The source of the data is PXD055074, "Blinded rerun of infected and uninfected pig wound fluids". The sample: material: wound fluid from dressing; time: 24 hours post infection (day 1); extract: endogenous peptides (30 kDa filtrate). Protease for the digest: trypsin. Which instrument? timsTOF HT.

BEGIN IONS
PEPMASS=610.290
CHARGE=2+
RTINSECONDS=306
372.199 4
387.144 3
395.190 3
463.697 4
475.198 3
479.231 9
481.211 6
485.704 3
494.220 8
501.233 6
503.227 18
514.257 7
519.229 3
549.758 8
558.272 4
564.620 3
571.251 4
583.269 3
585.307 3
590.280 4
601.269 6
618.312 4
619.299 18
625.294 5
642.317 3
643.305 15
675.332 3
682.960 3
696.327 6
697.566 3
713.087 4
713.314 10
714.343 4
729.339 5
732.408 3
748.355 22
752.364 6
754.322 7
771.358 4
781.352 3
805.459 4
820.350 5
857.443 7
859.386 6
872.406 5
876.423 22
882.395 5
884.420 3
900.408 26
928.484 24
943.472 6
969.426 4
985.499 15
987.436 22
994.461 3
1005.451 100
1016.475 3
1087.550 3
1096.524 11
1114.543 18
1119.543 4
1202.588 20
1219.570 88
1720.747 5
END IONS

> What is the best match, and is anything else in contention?
#1 TIEQEKQAGES | high

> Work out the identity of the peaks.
{"494.220": "y9-H2O^2+", "503.227": "y9^2+", "583.269": "b5-H2O", "619.299": "y6", "748.355": "y7", "857.443": "b7", "859.386": "y8-NH3", "876.423": "y8", "928.484": "b8", "985.499": "b9", "987.436": "y9-H2O", "1005.451": "y9", "1096.524": "b10-H2O", "1114.543": "b10"}